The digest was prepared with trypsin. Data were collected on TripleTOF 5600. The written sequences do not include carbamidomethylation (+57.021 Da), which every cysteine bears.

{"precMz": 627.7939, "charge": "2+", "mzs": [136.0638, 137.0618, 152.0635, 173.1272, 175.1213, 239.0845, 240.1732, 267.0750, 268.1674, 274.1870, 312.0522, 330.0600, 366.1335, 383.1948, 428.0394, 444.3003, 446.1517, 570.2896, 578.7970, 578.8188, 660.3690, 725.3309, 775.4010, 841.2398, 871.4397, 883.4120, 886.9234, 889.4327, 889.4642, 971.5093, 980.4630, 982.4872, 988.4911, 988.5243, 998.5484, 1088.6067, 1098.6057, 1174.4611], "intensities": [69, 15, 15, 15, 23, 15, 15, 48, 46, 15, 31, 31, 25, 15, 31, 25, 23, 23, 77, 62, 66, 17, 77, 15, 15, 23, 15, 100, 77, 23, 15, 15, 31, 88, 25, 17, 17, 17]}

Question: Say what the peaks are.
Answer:
175.1213  y1 +R
274.1870  y2 +V
444.3003  y4 +GI
660.3690  y6 +TD
775.4010  y7 +D
889.4327  y8 +N
988.4911  y9 +V
267.0750  b2 +S[+79.9663]V
871.4397  y8-H2O
268.1674  b3-H3PO4
883.4120  b9-H3PO4
982.4872  b10-H3PO4
578.7970  precursor-H3PO4^2
446.1517  int NDTD

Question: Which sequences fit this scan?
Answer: S[+79.9663]VVNDTDGIVR, probability 99%

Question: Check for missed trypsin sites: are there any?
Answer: Missed sites: 0.